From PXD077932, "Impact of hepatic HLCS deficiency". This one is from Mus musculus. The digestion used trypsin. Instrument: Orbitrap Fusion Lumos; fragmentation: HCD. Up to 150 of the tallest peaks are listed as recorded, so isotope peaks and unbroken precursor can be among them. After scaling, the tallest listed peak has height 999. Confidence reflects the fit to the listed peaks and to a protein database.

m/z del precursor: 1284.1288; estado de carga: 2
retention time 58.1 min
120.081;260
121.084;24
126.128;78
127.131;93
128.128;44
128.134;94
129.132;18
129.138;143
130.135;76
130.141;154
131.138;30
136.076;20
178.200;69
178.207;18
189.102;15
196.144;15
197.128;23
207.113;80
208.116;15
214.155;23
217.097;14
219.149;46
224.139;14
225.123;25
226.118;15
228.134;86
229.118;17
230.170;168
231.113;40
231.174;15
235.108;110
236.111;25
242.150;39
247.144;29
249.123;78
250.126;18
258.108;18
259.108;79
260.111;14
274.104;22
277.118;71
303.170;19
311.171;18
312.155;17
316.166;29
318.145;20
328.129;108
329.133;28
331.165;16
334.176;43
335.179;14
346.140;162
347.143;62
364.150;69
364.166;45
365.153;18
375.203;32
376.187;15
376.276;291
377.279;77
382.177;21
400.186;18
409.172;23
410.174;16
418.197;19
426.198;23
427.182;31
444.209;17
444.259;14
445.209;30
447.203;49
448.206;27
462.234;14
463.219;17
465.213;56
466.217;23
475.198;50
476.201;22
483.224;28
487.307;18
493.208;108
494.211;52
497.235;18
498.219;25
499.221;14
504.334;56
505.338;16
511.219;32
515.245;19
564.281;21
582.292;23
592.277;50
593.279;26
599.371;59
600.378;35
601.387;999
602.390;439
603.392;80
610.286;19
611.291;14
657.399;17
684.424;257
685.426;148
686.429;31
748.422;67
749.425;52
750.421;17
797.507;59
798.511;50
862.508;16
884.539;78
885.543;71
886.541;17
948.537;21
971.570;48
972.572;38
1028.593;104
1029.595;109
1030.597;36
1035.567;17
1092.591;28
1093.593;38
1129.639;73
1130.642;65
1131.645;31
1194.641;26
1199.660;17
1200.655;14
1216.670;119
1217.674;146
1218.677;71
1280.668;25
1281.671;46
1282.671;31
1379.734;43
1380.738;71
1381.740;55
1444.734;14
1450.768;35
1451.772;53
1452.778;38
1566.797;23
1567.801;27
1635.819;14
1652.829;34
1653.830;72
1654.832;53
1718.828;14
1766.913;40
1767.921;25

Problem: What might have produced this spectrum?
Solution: EFSFVQLSDAYSTGSSLM[Oxidation]PQK[TMT6plex]
Probability correct: 0.99
Alternative assignments: none in contention

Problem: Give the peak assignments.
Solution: 120.08 -> immonium F; 121.08 -> immonium F M+1; 126.13 -> reporter ion; 127.13 -> reporter ion; 128.13 -> reporter ion; 128.13 -> reporter ion; 129.13 -> reporter ion; 129.14 -> reporter ion; 130.14 -> reporter ion; 130.14 -> reporter ion; 131.14 -> reporter ion; 136.08 -> immonium Y; 207.11 -> FS-CO internal; 208.12 -> FS-CO internal M+1; 214.16 -> QL-CO internal; 217.10 -> FS-H2O internal; 219.15 -> FV-CO internal; 226.12 -> PQ internal; 228.13 -> VQ internal; 230.17 -> whole tag; 231.17 -> whole tag M+1; 235.11 -> FS internal; 236.11 -> FS internal M+1; 242.15 -> QL internal; 247.14 -> FV internal; 249.12 -> a2; 250.13 -> a2 M+1; 259.11 -> b2-H2O; 260.11 -> b2-H2O M+1; 274.10 -> SDA internal; 277.12 -> b2; 316.17 -> SFV-H2O internal; 334.18 -> SFV internal; 335.18 -> SFV internal M+1; 346.14 -> b3-H2O; 347.14 -> b3-H2O M+1; 364.15 -> b3; 364.17 -> FSF-H2O internal; 365.15 -> b3 M+1; 375.20 -> FVQ internal; 376.28 -> y1; 377.28 -> y1 M+1; 382.18 -> FSF internal; 409.17 -> YSTG internal; 444.21 -> QLSD internal; 445.21 -> SLM[Oxidation]P internal; 462.23 -> SFVQ internal; 483.22 -> a4; 487.31 -> y2-NH3; 493.21 -> b4-H2O; 494.21 -> b4-H2O M+1; 504.33 -> y2; 505.34 -> y2 M+1; 511.22 -> b4; 582.29 -> a5; 592.28 -> b5-H2O; 593.28 -> b5-H2O M+1; 601.39 -> y3; 602.39 -> y3 M+1; 603.39 -> y3 M+2; 610.29 -> b5; 611.29 -> b5 M+1; 684.42 -> y4-CH4SO; 685.43 -> y4-CH4SO M+1; 686.43 -> y4-CH4SO M+2; 748.42 -> y4; 749.43 -> y4 M+1; 750.42 -> y4 M+2; 797.51 -> y5-CH4SO; 798.51 -> y5-CH4SO M+1; 884.54 -> y6-CH4SO; 885.54 -> y6-CH4SO M+1; 886.54 -> y6-CH4SO M+2; 948.54 -> y6; 971.57 -> y7-CH4SO; 972.57 -> y7-CH4SO M+1; 1028.59 -> y8-CH4SO; 1029.60 -> y8-CH4SO M+1; 1030.60 -> y8-CH4SO M+2; 1035.57 -> y7; 1092.59 -> y8; 1093.59 -> y8 M+1; 1129.64 -> y9-CH4SO; 1130.64 -> y9-CH4SO M+1; 1131.65 -> y9-CH4SO M+2; 1216.67 -> y10-CH4SO; 1217.67 -> y10-CH4SO M+1; 1218.68 -> y10-CH4SO M+2; 1280.67 -> y10; 1379.73 -> y11-CH4SO; 1380.74 -> y11-CH4SO M+1; 1381.74 -> y11-CH4SO M+2; 1450.77 -> y12-CH4SO; 1451.77 -> y12-CH4SO M+1; 1452.78 -> y12-CH4SO M+2; 1652.83 -> y14-CH4SO

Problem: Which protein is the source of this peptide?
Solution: Argininosuccinate lyase (Asl, Q91YI0), residues 267 to 287.

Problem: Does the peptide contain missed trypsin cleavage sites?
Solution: None.

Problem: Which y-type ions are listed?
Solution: y1, y2, y3, y4, y6, y7, y8 and y10.

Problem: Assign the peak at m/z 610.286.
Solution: m/z 610.286 is due to b5, that is, the first 5 residues (EFSFV), charge 1+.